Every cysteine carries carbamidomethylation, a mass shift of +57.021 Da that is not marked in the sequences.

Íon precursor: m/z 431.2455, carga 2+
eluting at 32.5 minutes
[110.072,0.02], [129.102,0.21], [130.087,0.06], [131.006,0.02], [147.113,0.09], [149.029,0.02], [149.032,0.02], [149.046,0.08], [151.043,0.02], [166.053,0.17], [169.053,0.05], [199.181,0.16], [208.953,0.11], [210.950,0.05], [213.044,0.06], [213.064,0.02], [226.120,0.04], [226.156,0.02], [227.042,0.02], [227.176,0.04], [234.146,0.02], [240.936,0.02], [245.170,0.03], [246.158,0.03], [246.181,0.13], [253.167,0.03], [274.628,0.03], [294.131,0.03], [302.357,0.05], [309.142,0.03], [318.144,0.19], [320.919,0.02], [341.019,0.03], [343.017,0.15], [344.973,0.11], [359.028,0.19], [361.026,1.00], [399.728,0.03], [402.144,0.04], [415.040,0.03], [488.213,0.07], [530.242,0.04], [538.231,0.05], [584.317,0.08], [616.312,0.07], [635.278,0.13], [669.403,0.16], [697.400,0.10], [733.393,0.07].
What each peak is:
- 147.113: y_1 +K
- 246.181: y_2 +V
- 733.393: y_6
- 226.156: b_2 +KP
- 616.312: b_5 +QFD
- 129.102: y_1-H2O
- 130.087: y_1-NH3
Interpretation: KPQFDVK [0.90]
Modified residues: none
Chemical formula: C40H64N10O11
Precursor error: +1.0 ppm
Intensity explained: 15%
Organism: Saccharomyces cerevisiae
Observed mass: 860.476 Da

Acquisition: The sample was prepared from Saccharomyces cerevisiae. For digestion, trypsin was used. Instrument: Orbitrap Exploris 480.